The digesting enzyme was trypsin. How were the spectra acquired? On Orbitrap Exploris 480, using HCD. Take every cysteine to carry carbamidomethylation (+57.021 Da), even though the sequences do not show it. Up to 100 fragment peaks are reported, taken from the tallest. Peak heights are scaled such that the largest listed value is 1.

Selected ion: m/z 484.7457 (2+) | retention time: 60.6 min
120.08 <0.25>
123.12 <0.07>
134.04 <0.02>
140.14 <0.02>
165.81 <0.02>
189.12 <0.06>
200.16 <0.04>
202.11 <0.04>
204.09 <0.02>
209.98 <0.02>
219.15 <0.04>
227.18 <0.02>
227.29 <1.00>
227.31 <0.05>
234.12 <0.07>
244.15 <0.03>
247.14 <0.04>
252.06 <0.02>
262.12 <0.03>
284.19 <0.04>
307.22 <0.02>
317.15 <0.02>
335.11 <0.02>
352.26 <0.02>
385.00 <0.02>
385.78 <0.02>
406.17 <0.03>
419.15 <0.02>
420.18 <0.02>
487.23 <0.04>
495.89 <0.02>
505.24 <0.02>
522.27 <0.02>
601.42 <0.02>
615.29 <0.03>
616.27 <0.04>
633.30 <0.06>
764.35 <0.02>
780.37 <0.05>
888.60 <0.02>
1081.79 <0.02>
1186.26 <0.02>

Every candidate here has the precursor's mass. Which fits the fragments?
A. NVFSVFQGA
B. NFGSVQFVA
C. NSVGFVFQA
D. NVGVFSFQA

B (NFGSVQFVA).

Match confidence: 99%
Fragment annotation:
ion	m/z
imm(F)	120.08
a(2)	234.12
b(6)	633.30
y(2)	189.12
b(7)	780.37
b(5)-H2O	487.23
b(6)-NH3	616.27
b(6)-H2O	615.29
b(2)	262.12
b(4)	406.17
b(5)	505.24